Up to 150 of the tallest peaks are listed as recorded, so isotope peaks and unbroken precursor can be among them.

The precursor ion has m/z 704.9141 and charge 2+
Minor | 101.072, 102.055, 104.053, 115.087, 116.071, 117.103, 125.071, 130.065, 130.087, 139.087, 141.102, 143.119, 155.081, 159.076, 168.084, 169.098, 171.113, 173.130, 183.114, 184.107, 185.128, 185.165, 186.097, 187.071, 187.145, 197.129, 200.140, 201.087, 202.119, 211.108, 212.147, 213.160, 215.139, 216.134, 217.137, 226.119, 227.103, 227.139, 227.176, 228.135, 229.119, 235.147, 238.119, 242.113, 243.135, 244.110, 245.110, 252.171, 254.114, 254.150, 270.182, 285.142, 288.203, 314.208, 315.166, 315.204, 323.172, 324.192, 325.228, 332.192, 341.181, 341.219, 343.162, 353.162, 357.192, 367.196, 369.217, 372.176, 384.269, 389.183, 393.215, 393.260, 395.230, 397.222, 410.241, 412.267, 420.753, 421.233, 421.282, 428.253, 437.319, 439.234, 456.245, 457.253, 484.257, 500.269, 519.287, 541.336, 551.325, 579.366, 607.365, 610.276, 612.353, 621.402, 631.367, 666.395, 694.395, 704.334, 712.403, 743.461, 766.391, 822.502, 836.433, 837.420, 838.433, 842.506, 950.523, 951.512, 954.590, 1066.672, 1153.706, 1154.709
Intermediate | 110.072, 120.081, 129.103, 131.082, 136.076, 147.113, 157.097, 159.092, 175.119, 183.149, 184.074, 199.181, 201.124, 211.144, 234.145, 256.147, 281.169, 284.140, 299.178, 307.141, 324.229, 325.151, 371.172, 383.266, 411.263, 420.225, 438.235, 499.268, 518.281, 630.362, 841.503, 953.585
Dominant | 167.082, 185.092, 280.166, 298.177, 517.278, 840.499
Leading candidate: SAPSLIPLLPWSK
P(correct): 99%
Modified residues: none; Formula: C68H109N15O17; Precursor mass error: +0.8 ppm; Bonds covered: 10 of 12; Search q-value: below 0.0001; Species: Neurospora crassa; Neutral mass: 1407.814 Da
Ion assignments: y1-H2O = 129.103, y1-NH3 = 130.087, a2 = 131.082, y1 = 147.113, b2 = 159.076, imm W = 159.092, y2-H2O = 216.134, a3 = 228.135, y2 = 234.145, y2+i = 235.147, b3-H2O = 238.119, int. PSL-H2O = 280.166, int. PSL-H2O+i = 281.169, int. PSL = 298.177, int. PSL+i = 299.178, int. SLI = 314.208, a4 = 315.166, int. LIP = 324.229, b4-H2O = 325.151, b4 = 343.162, int. PWS-H2O = 353.162, int. APSL = 369.217, int. PWS = 371.172, int. PWS+i = 372.176, int. LPW = 397.222, int. PSLI = 411.263, int. PSLI+i = 412.267, y3 = 420.225, y7²⁺ = 420.753, int. PLLP = 421.282, a5 = 428.253, b5-H2O = 438.235, b5-H2O+i = 439.234, b5 = 456.245, b5+i = 457.253, int. LPWS = 484.257, y4-H2O = 499.268, y4-H2O+i = 500.269, y4 = 517.278, y4+i = 518.281, y4+2i = 519.287, b6-H2O = 551.325, int. PLLPW = 607.365, y5-H2O = 612.353, int. PSLIPL = 621.402, y5 = 630.362, y5+i = 631.367, int. PLLPWS = 694.395, y7 = 840.499, y7+i = 841.503, y7+2i = 842.506, y8 = 953.585, y8+i = 954.590, y9 = 1066.672, y10 = 1153.706, y10+i = 1154.709

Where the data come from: This sample is of Neurospora crassa origin. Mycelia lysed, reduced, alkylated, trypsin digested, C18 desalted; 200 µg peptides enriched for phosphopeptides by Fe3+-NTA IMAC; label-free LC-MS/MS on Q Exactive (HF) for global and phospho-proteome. Conditions of this sample: strain: FGSC 2489; genotype: wild type; medium: Vogel's salts, pre-grown on 2% sucrose; treatment: D-galacturonic acid + L-rhamnose; dose: 1 mM each; time: 2 minute. The protein sample was treated with trypsin for digestion.